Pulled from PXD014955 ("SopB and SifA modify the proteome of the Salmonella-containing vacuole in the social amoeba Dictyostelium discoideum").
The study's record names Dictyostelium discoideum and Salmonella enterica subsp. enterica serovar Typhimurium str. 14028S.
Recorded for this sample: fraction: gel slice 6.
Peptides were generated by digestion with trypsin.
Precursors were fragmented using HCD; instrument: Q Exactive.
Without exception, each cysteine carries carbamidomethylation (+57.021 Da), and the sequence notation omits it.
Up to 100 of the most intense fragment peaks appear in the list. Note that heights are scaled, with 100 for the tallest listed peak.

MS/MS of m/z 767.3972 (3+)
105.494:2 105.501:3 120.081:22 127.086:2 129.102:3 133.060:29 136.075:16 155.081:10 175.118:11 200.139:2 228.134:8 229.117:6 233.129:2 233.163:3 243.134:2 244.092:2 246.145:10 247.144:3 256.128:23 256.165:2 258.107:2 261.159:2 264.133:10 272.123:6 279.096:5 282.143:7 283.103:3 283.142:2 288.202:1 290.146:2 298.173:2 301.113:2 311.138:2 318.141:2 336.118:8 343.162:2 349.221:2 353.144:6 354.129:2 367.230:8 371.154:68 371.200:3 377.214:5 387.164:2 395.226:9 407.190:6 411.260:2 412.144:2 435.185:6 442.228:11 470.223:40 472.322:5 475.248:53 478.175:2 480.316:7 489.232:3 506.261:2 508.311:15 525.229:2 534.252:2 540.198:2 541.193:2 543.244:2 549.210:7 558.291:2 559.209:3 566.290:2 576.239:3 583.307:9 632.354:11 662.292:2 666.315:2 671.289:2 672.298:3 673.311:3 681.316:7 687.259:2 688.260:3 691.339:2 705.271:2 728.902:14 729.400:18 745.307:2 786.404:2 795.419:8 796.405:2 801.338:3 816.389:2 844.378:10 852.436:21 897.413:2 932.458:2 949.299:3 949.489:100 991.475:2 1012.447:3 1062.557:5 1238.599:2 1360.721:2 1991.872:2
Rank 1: YDGVVFYPPSLLPGYCAIIR - 99%
Mods: only the fixed ones; Mass error: -0.6 ppm; Explained intensity: 56%; Backbone bonds with an ion: 14 of 19; Organism: Dictyostelium discoideum; Measured neutral mass: 2299.170 Da; Residues the ladder does not order: Y1-D2, P8-L11, A17-I18
Annotated peaks: y8 at 949.489, y8(2+) at 475.248, immonium F at 120.081, y7 at 852.436, y13(2+) M+1 at 729.400, immonium Y at 136.075, internal PPSLL at 508.311, y13(2+) at 728.902, y1 at 175.118, y5 at 632.354, b7 at 844.378, internal PPS-H2O at 264.133, internal PG at 155.081, internal PPSL at 395.226, y6 at 795.419, b3 at 336.118, internal PPS at 282.143, b6 at 681.316, internal PGYCA at 549.210, b4 at 435.185, internal DGV at 272.123, a4 at 407.190, y4 at 472.322, b2 at 279.096, internal VF at 247.144, b11 at 1238.599, y8-NH3 at 932.458, b5 at 534.252, internal PGYCAI at 662.292, internal PGY at 318.141, a7 at 816.389, internal GVV at 256.165, internal PGYC at 478.175, internal FY at 311.138, internal PG-CO at 127.086, internal PSL at 298.173, internal FY-CO at 283.142, internal PSLL at 411.260, a5 at 506.261, y2 at 288.202